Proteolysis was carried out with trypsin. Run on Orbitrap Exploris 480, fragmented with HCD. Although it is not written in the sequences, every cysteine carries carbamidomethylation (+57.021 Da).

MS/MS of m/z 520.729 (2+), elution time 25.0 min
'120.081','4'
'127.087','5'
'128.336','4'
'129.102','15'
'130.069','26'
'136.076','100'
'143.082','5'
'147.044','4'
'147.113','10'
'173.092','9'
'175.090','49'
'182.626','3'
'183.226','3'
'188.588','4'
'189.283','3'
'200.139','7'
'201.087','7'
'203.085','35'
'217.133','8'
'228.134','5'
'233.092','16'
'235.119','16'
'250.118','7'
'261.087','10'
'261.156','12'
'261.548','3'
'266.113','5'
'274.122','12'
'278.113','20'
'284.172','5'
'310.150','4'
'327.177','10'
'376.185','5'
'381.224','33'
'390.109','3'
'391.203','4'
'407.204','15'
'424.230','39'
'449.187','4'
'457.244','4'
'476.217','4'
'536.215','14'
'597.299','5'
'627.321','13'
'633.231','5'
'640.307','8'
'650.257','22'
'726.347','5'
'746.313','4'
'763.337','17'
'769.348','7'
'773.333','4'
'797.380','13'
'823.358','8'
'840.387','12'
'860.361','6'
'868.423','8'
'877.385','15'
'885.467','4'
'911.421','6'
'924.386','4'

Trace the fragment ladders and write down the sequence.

The precursor has m/z 520.729 and charge 2+, which gives a neutral mass of 1039.443 Da.

Beginning at water plus a proton (19.018), read the y ions from the C-terminus:
y1 147.113: +128.095 = K
y2 261.156: +114.043 = N
y3 376.185: +115.029 = D
y4 536.215: +160.030 = C(+57.02)
y5 650.257: +114.042 = N
y6 763.337: +113.080 = L/I
y7 877.385: +114.048 = N
From the end of the y ladder to the whole peptide (MH+): 163.07 = Y

For the matched peptide, YNINCDNK, the calculated mass is 1039.439 Da. Caveat: nothing in these steps tells L from I.

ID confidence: firm
Fragment ions:
ion	m/z
y1-H2O+	129.102
Y immonium	136.076
y1+	147.113
a2+	250.118
b2-NH3+	261.087
y2+	261.156
b2+	278.113
y3+	376.185
internal NCD	390.109
y4+	536.215
y5-NH3+	633.231
y5+	650.257
y6-NH3+	746.313
y6+	763.337
y7-NH3+	860.361
y7+	877.385